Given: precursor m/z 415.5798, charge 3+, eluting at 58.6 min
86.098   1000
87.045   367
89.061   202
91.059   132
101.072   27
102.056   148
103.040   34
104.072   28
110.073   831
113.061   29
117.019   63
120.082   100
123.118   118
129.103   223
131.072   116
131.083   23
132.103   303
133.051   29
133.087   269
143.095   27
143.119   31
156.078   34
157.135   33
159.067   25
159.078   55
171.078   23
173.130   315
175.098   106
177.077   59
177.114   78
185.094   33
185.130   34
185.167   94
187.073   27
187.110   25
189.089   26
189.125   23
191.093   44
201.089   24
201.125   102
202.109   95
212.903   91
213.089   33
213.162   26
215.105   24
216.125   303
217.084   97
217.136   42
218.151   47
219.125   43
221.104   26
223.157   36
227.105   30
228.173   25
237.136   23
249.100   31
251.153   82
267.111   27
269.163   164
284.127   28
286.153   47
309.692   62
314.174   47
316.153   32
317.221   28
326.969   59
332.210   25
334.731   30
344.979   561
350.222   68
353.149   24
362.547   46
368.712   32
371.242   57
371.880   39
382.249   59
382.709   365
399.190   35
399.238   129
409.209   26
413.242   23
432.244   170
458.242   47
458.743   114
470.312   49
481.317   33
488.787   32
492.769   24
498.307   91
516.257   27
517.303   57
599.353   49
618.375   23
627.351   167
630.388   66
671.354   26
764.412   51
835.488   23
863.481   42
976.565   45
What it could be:
* REIVEHVIHL | 0.99
PTMs: none; Elemental formula: C56H93N17O15; Measured neutral mass: 1243.718 Da; Order taken from the database: R1-E2
Peaks accounted for: imm. L/I = 86.098, imm. E = 102.056, imm. H = 110.073, y1 = 132.103, y2-H2O = 251.153, y2 = 269.163, b2 = 286.153, y5++ = 309.692, internal HVI = 350.222, a3 = 371.242, y3 = 382.249, b6++ = 382.709, b3 = 399.238, b7++ = 432.244, a4 = 470.312, y4 = 481.317, b8++ = 488.787, b4 = 498.307, a5 = 599.353, y5 = 618.375, b5 = 627.351, b6 = 764.412, a7 = 835.488, b7 = 863.481, b8 = 976.565

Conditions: Taxon: Homo sapiens. Recorded for this sample: strain: HAP1; material: cultured cells; extract: HLA class I immunopeptides (W6/32 immunoprecipitation). The peptides were analyzed without enzymatic digestion. MS2 spectra: HCD, acquired on Q Exactive HF.